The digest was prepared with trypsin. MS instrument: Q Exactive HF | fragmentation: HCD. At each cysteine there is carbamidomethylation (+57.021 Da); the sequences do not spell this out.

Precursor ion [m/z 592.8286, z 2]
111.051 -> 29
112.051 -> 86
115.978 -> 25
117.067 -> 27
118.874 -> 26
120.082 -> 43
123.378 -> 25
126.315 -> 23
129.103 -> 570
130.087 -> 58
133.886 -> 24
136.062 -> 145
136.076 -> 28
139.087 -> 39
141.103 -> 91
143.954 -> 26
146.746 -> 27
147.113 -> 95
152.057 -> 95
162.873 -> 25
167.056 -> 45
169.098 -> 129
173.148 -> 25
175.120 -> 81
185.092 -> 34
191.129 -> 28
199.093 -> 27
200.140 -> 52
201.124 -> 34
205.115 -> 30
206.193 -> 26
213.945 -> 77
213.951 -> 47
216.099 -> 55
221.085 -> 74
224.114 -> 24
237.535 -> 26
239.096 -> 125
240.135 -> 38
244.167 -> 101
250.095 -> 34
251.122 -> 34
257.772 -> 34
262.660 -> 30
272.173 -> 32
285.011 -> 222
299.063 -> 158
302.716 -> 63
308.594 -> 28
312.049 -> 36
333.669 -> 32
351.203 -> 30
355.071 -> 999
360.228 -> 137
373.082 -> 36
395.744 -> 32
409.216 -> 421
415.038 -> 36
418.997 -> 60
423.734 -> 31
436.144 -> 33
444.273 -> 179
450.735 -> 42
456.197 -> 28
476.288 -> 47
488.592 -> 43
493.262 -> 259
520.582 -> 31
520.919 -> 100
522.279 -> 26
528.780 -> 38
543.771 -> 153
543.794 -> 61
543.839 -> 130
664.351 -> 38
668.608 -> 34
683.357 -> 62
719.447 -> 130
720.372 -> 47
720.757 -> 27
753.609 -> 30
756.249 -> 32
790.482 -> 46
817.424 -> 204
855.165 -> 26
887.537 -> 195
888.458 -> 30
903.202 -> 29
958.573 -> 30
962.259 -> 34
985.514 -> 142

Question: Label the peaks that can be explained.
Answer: y1 147.113 | y2 244.167 | y6 720.372 | y7 817.424 | y7^2 409.216 | y8 888.458 | y9 985.514 | y9^2 493.262 | y10^2 528.780 | b2 200.140 | y1-18 129.103 | y1-17 130.087 | y7-98 719.447 | y7-98^2 360.228 | y8-98 790.482 | y8-98^2 395.744 | y9-98 887.537 | y9-98^2 444.273 | y10-98 958.573 | b4-17 351.203 | precursor-98^2 543.839 | APA internal 240.135

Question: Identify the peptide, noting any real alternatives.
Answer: KAPAPPVLS[+79.9663]PK
Estimated probability: 0.99

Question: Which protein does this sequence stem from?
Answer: EH domain-binding protein 1 (EHBP1, Q8NDI1), residues 400 to 410.

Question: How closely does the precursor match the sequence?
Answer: We calculate m/z 592.8256, so the error is +5.1 ppm.

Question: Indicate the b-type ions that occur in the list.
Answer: b2.